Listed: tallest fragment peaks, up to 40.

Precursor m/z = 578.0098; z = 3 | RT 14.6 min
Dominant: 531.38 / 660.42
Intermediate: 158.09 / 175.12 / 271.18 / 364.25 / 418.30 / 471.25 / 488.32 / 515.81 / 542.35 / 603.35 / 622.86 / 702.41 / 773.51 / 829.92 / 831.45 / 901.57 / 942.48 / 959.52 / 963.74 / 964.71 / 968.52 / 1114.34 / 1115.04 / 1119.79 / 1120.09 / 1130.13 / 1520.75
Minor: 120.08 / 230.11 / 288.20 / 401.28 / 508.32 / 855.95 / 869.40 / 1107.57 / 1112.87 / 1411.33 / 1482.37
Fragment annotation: {"175.12": "y1", "288.20": "y2", "401.28": "y3", "488.32": "y4", "603.35": "y5", "702.41": "y6", "831.45": "y7", "959.52": "y8", "418.30": "b1", "531.38": "b2", "660.42": "b3", "773.51": "b4", "901.57": "b5", "158.09": "y1-NH3", "271.18": "y2-NH3", "942.48": "y8-NH3", "471.25": "y8-H2O²⁺"}
Top candidate: [TMTpro]-LLELQEVDSLLR
Confidence: 99%
Monoisotopic mass: 1731.0103 Da | Matched intensity: 61% | Cleavages seen: 11 of 11 | Taxon: Homo sapiens | Precursor neutral mass: 1731.008 Da

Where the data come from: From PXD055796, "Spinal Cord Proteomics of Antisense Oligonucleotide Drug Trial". Species of origin: Homo sapiens. Conditions of this sample: run type: fraction series; material: spinal cord tissue; extract: high-pH reversed-phase peptide fraction; fraction: 87. Proteolysis: trypsin. Acquired on Orbitrap Astral with HCD.